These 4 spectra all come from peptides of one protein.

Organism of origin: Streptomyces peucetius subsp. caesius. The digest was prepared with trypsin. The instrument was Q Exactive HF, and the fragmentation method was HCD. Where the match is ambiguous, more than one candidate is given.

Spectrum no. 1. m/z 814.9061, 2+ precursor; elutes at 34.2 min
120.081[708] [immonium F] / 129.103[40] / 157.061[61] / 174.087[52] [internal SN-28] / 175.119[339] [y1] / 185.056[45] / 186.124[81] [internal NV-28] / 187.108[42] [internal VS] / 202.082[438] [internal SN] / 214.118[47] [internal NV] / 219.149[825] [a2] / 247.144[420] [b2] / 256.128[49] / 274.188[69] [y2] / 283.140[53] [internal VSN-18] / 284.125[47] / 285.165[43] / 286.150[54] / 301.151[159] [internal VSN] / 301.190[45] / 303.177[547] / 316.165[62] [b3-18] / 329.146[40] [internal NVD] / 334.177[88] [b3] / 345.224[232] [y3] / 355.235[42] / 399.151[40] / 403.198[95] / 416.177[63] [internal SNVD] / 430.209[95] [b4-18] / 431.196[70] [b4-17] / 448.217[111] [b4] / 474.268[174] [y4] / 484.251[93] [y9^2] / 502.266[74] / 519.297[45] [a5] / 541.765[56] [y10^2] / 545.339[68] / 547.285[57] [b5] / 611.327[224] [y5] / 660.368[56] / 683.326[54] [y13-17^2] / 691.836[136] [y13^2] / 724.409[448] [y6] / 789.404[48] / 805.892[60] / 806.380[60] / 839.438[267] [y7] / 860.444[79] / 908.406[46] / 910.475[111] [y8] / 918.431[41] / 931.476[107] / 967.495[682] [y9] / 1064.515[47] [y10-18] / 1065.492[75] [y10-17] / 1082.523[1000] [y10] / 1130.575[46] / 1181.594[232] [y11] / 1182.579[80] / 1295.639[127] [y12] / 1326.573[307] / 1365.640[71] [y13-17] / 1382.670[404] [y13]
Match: FVSNVDGADLHEAVR - very strong, 99%

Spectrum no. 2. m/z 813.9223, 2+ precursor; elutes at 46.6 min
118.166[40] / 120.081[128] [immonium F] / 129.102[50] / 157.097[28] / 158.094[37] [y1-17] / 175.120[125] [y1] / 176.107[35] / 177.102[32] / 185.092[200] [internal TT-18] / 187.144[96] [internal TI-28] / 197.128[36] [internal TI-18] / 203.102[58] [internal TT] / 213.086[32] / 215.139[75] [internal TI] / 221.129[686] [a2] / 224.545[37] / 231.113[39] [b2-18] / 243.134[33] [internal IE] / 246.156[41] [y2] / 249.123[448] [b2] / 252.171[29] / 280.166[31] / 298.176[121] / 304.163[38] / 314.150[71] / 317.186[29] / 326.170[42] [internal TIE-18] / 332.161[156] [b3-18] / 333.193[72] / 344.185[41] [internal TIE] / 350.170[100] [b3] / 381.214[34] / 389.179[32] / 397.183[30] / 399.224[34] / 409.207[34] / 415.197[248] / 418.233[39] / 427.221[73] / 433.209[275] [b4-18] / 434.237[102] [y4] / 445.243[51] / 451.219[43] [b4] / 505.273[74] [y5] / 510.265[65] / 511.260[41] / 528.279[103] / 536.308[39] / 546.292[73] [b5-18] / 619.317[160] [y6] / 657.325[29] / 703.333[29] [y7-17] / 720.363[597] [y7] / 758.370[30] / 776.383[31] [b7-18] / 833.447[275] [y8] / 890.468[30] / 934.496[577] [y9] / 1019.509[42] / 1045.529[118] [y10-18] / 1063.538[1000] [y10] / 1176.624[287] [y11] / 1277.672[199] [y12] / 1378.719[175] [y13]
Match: TFTTIETITNATSAR - very strong, 99%

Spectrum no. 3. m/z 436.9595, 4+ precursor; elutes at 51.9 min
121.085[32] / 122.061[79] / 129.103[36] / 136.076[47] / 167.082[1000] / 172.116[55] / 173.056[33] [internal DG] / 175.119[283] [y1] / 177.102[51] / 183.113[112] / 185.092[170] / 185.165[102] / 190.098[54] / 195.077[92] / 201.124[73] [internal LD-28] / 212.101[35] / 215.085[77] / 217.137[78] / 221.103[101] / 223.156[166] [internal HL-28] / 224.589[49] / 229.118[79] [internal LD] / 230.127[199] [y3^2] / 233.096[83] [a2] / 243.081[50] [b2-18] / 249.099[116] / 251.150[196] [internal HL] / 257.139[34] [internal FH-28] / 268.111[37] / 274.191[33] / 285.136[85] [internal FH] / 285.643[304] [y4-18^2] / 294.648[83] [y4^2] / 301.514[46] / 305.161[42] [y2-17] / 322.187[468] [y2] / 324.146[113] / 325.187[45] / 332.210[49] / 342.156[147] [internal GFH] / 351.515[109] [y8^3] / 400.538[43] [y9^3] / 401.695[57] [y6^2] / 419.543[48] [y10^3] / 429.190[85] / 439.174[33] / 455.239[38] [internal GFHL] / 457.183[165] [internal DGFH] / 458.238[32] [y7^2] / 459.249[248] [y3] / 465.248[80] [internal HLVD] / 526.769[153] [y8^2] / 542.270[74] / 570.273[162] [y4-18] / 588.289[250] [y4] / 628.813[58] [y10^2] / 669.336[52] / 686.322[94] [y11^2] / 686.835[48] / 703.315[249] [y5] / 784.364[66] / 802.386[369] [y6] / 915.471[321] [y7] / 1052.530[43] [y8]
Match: EMLDGFHLVDEHFR - very strong, 99%

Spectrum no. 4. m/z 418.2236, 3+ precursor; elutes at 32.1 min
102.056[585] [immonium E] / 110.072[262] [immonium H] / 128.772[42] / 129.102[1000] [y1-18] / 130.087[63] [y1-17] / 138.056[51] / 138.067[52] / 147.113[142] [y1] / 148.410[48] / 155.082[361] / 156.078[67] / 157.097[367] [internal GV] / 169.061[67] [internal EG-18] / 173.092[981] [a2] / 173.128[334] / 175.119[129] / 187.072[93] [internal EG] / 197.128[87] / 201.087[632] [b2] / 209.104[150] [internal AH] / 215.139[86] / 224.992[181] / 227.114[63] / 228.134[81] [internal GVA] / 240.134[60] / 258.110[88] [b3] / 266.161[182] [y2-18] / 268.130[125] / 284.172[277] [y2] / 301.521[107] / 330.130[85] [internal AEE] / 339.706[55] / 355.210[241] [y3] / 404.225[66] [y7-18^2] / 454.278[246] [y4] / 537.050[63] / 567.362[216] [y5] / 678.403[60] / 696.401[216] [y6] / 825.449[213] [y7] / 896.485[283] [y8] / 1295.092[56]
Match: AEGVAEELVAHK - very strong, 99%

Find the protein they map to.
Glucose-6-phosphate isomerase (pgi, A0ABY6IHD2).

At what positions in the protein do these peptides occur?
FVSNVDGADLHEAVR (182-196), TFTTIETITNATSAR (211-225), EMLDGFHLVDEHFR (295-308), AEGVAEELVAHK (449-460).

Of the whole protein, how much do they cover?
They cover 56 of 549 residues (10%).